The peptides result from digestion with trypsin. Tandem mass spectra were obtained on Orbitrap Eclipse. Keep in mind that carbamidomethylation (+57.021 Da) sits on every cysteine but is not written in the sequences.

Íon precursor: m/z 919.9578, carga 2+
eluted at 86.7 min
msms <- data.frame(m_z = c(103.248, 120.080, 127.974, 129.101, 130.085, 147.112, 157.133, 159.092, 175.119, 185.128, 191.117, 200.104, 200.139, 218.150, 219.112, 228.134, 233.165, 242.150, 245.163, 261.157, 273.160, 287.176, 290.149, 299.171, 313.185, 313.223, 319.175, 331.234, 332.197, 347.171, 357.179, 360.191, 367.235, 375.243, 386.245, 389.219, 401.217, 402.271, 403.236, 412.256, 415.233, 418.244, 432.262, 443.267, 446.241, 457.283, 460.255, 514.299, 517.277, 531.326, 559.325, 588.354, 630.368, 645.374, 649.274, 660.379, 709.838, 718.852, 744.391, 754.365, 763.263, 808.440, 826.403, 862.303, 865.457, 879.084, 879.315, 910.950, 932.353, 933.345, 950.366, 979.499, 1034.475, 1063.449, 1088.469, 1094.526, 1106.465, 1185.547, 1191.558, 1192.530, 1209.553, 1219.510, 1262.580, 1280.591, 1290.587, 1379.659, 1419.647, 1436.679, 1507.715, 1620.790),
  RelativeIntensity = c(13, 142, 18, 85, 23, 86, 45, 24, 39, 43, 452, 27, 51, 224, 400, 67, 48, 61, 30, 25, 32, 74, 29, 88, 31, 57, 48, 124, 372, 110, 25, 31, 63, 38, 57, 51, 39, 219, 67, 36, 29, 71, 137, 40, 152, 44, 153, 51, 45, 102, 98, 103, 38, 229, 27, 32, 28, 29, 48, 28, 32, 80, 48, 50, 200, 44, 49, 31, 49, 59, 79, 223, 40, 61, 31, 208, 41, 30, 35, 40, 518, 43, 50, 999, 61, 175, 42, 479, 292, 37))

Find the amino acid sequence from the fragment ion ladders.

The precursor m/z of 919.9578 at charge 2+ translates to a neutral mass of 1837.901 Da.

With water plus a proton (19.018) as the starting point, the y ladder from the C-terminus reads:
y1 147.112: +128.094 = K
y2 218.150: +71.038 = A
y3 331.234: +113.084 = L/I
y4 402.271: +71.037 = A
y5 588.354: +186.083 = W
y6 645.374: +57.020 = G
y7 808.440: +163.066 = Y
y8 865.457: +57.017 = G
y9 979.499: +114.042 = N
y10 1094.526: +115.027 = D
y11 1209.553: +115.027 = D
y12 1280.591: +71.038 = A
y13 1379.659: +99.068 = V
y14 1436.679: +57.020 = G
y15 1507.715: +71.036 = A
y16 1620.790: +113.075 = L/I
Gap from the last y ion to MH+: 218.12 = a gap consistent with A + F

With a proton (1.007) as the starting point, the b ladder from the N-terminus reads:
b2 219.112: +218.105 = a gap consistent with A + F
b3 332.197: +113.085 = L/I
b4 403.236: +71.039 = A
b5 460.255: +57.019 = G
b6 559.325: +99.070 = V

These steps get as far as <gap 218.105>LAGVADDNGYGWALAK, leaving the gaps open. L is written for L/I.

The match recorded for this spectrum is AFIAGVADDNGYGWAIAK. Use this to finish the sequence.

- AF: calculated 218.106, observed 218.105
Calculated mass 1837.900 Da; observed 1837.901 Da.

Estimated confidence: 99%
Labelled peaks:
120.080,imm. F
129.101,y1-H2O
130.085,y1-NH3
147.112,y1
157.133,int. IA-CO
159.092,imm. W
185.128,int. IA
191.117,a2
200.139,y2-H2O
218.150,y2
219.112,b2
228.134,int. AGV
233.165,int. FI-CO
242.150,int. IAG
261.157,int. FI
299.171,int. AGVA
313.223,y3-H2O
331.234,y3
332.197,b3
389.219,int. FIAG
402.271,y4
403.236,b4
432.262,a5
460.255,b5
531.326,a6
559.325,b6
588.354,y5
645.374,y6
709.838,y14-H2O^2
754.365,y15^2
808.440,y7
865.457,y8
910.950,prec-H2O^2
979.499,y9
1094.526,y10
1192.530,y11-NH3
1209.553,y11
1262.580,y12-H2O
1280.591,y12
1379.659,y13
1436.679,y14
1507.715,y15
1620.790,y16